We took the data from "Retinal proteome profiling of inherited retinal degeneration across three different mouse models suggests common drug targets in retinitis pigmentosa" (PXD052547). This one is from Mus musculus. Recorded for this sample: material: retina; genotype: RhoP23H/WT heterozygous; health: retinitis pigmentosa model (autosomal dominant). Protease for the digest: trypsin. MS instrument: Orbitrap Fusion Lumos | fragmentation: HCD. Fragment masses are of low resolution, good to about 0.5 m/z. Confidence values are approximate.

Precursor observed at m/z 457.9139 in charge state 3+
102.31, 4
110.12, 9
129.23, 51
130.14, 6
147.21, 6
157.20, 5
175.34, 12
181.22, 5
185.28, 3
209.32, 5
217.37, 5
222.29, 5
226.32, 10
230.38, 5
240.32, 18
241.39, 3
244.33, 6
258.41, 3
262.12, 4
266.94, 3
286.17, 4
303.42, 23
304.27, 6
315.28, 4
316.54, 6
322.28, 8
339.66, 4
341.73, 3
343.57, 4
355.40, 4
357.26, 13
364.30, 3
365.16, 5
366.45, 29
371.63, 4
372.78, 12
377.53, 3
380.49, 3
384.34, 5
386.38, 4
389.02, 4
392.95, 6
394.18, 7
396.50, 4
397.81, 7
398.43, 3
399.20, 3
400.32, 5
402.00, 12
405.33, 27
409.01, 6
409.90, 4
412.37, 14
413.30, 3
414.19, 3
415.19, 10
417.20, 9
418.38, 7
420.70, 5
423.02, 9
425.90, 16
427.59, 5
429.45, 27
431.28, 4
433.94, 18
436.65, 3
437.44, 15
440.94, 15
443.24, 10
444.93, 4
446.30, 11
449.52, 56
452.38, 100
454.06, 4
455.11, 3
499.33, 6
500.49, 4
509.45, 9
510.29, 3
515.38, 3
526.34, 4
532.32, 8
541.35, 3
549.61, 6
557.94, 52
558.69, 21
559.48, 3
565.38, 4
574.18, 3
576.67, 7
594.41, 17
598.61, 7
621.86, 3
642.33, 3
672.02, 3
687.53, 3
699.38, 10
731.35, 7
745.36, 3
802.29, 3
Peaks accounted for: y1 175.34, y2 303.42, y4 532.32, y8^2 509.45, y9^2 557.94, y10^3 415.19, b5-H2O 594.41
Suggested sequence: EKPKEEVNDKR
Estimated confidence: almost certain, 99%
Mods: none | Calculated monoisotopic mass: 1370.7154 Da | Bonds covered: 6 of 10 | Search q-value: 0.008 | From protein: Polycomb complex protein BMI-1 (Bmi1, P25916) | Protein positions: 150-160 | Species: Mus musculus